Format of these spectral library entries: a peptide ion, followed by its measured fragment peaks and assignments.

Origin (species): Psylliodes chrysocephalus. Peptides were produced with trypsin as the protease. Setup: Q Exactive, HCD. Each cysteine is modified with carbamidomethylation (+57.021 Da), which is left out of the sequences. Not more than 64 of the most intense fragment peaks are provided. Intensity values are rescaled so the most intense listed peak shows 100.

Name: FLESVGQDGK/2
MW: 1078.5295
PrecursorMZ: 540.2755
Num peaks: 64
84.081 10 immonium K-NH3
86.097 65 immonium L/I
86.103 2
104.053 5
110.071 4
120.081 69 immonium F
127.087 48
129.102 24 y1-H2O
130.086 5 y1-NH3
131.118 2
136.076 4
147.113 14 y1
157.133 5
171.113 2
175.090 63
175.118 2
187.144 8
203.085 43
204.135 9 y2
215.138 4
217.137 12
226.155 5
233.165 100 a2
244.165 39
245.131 4
261.160 37 b2
263.069 4
274.122 7
289.096 8
301.114 2 int(GQD)
304.165 5
316.169 2
318.176 4
319.159 8 y3
372.135 7
375.207 8
382.674 6
390.144 8
390.202 6 b3
402.179 2
439.219 9
476.254 7
485.217 2
487.213 2 y5-NH3
504.242 28 y5
525.276 9
525.612 8
525.942 4
531.254 6
587.288 3
603.312 9 y6
604.310 15
616.253 3
632.340 2
639.794 2
664.327 2
690.342 27 y7
761.360 6
764.343 44
801.379 11 y8-H2O
819.385 42 y8
877.430 27
932.450 8
933.423 4 b9
Confidence: strong

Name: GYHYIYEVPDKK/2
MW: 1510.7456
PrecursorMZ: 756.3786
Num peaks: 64
110.072 30 immonium H
129.102 100 y1-H2O
130.087 12 y1-NH3
136.076 7 immonium Y
147.113 21 y1
155.118 10
183.149 9
185.128 3
197.165 8
200.175 7
210.160 7
211.144 3
213.087 6 int(PD)
216.098 3
225.097 11
228.170 11
247.144 6
257.195 3 y2-H2O
258.144 6
273.134 5 int(YH-CO)
275.174 4
275.207 30 y2
281.196 3
299.208 12
301.128 11 int(YH)
305.110 5
323.167 5
340.140 24 b3-H2O
341.182 20 int(PDK)
358.151 53 b3
362.202 22
384.296 18
412.291 16
469.277 5 y4-H2O
487.286 42 y4
491.243 10
493.219 8 a4
521.214 30 b4
547.359 8
575.353 7
586.354 9 y5
606.305 3 a5
634.297 18 b5
646.339 23 y10++
738.369 3
739.365 10
746.900 3
747.401 12
747.891 7
748.383 12
805.393 3
849.426 13
878.462 19 y7
926.401 15 b7
936.462 31
974.479 6
991.548 22 y8
1025.469 14 b8
1099.525 49
1154.609 21 y9
1212.604 16
1283.646 38
1365.680 3
1382.715 10
Confidence: very strong

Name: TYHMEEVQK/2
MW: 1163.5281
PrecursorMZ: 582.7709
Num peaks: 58
81.426 4
84.045 7 immonium E-H2O
84.081 25 immonium K-NH3
85.253 4
86.097 15
101.071 11 immonium Q
110.072 37 immonium H
121.918 5
129.102 57 y1-H2O
130.086 6 y1-NH3
133.043 4
136.076 7 immonium Y
147.113 27 y1
175.119 7
196.142 4
197.127 9
200.139 7
214.155 20
222.210 5
222.231 9
224.139 5
232.111 56
237.123 35 a2
257.160 6 y2-H2O
258.143 6 y2-NH3
260.107 7
275.172 5 y2
304.661 4
305.097 5
305.130 5
358.207 23
377.697 6
402.174 20 b3
418.140 5
450.715 100 y7++
453.207 6
461.714 18
468.293 22
470.216 5
532.241 5 y8++
532.743 6 y8++ isotope
536.244 5
557.305 7
573.286 8
573.771 23 precursor-H2O++
574.262 6 precursor-NH3++
616.293 4
626.253 8
632.324 7 y5
746.338 4 y6-NH3
763.359 25 y6
791.298 9 b6
802.378 4
890.358 4 b7
900.421 19 y7
906.377 28
922.416 23
1019.424 5
Confidence: very strong